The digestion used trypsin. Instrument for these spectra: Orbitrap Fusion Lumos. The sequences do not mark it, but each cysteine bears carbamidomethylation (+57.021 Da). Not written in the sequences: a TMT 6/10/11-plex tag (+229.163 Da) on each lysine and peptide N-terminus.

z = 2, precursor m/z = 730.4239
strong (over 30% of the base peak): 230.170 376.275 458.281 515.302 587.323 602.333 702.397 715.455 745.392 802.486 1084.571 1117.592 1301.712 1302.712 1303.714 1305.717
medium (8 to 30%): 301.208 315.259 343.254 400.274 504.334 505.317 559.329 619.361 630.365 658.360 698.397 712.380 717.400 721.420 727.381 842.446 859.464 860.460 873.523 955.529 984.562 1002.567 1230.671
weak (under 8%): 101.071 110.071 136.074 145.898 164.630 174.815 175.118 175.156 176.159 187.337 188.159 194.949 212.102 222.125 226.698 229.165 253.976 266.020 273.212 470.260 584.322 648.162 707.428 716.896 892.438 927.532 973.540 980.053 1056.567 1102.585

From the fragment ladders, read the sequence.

The precursor at m/z 730.4239, charge 2+, has a neutral mass of 1458.833 Da.

We read the y series from the C-terminus, starting from water plus a proton (19.018):
y1 376.275: +357.257 = K(+229.16)
y2 505.317: +129.042 = E
y4 715.455: +210.138 = maybe L/I + P; order not shown
y5 802.486: +87.031 = S
y6 873.523: +71.037 = A
y7 1002.567: +129.044 = E
y8 1117.592: +115.025 = D
From the final y ion to the full peptide (MH+): 342.25 = L/I with the terminal +229.16

b ladder as read from the N-terminus, with a proton (1.007) as the base:
b1 343.254: +342.247 = L/I with the terminal +229.16
b2 458.281: +115.027 = D
b3 587.323: +129.042 = E
b4 658.360: +71.037 = A
b5 745.392: +87.032 = S
b6 842.446: +97.054 = P
b7 955.529: +113.083 = L/I
b8 1084.571: +129.042 = E
MH+ less water exceeds the last b ion by 357.26, corresponding to K(+229.16)

IDEASPLEK, calculated mass 1458.834 Da, is the peptide that was matched. These steps cannot tell L from I.

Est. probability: 99%
Explained peaks: y1 = 376.275 | y2 = 505.317 | y4 = 715.455 | y5 = 802.486 | y6 = 873.523 | y7 = 1002.567 | y8 = 1117.592 | b1 = 343.254 | b2 = 458.281 | b3 = 587.323 | b4 = 658.360 | b5 = 745.392 | b6 = 842.446 | b7 = 955.529 | b8 = 1084.571 | y7-H2O = 984.562 | b5-H2O = 727.381 | a1 = 315.259 | a3 = 559.329 | a4 = 630.365 | a5 = 717.400 | a7 = 927.532 | parent-H2O++ = 721.420 | intact tag = 230.170